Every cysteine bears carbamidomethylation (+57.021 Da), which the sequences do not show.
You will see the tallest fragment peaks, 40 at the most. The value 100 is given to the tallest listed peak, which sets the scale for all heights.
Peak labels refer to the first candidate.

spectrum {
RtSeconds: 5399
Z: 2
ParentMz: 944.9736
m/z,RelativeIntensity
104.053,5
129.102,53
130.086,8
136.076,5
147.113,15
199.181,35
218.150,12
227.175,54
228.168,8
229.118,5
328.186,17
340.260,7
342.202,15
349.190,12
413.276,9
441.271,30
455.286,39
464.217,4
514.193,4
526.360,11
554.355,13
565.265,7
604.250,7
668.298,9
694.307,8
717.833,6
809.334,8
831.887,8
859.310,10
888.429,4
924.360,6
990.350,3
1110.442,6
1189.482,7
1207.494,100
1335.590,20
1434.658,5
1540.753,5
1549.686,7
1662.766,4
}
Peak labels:
ion	m/z
immonium M	104.053
y1-H2O	129.102
y1-NH3	130.086
y1	147.113
a2	199.181
y2	218.150
b2	227.175
int. VK	228.168
int. LD	229.118
int. LDV	328.186
b3	340.260
int. LLD	342.202
y3	349.190
int. LLDV	441.271
b4	455.286
y4	464.217
int. PWDD	514.193
a5	526.360
b5	554.355
y5	565.265
y10²⁺	604.250
y11²⁺	668.298
y6	694.307
y12²⁺	717.833
y7	809.334
y14²⁺	831.887
y15²⁺	888.429
y8	924.360
y9	1110.442
y10-H2O	1189.482
y10	1207.494
y11	1335.590
y12	1434.658
b13	1540.753
y13	1549.686
y14	1662.766
Leading candidate: ILLDVKPWDDETDMAK (0.99)
Elemental formula: C84H133N19O28S; Precursor error: +2.0 ppm; Cleavages seen: 15 of 15; Species: Homo sapiens

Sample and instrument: Source organism: Homo sapiens. The sample: material: saliva; clinical group: healthy; fraction: 2. Fragmentation was carried out by HCD.